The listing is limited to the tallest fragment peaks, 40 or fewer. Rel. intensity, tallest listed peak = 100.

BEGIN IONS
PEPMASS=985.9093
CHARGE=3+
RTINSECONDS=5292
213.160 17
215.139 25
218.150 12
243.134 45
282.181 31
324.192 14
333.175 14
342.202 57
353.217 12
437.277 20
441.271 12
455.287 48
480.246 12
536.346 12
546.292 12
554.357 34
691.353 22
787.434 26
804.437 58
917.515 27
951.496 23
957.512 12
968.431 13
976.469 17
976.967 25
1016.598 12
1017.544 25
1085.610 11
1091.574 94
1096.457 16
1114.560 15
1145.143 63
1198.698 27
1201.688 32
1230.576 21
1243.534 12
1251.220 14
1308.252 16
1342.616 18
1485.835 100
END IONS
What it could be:
* ELVLVLPGALTNHIPALIPGIQYSLGEK (high, 90%)
PTMs: none; Monoisotopic mass: 2954.6845 Da; Cleavages seen: 8 of 27; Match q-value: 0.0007; From protein: TATA-binding protein interacting (TIP20) domain-containing protein (A0A7M7G789); Residues: 461-488; Observed mass: 2954.706 Da; Order not shown by the fragments: E1-L2, P7-I14, P15-I18, P19-L25, G26-K28
Explained peaks:
y3	333.175
y10	1091.574
y10²⁺	546.292
y14	1485.835
y22²⁺	1145.143
y23²⁺	1201.688
y24²⁺	1251.220
b2	243.134
b3	342.202
b4	455.287
b5	554.357
b3-H2O	324.192
b4-H2O	437.277
b5-H2O	536.346
a2	215.139
internal-LV	213.160
internal-IPA	282.181

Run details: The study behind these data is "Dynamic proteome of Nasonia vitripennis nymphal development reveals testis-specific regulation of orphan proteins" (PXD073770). The sample analysed here came from Nasonia vitripennis. Proteolysis was carried out with trypsin. Measured on Q Exactive HF.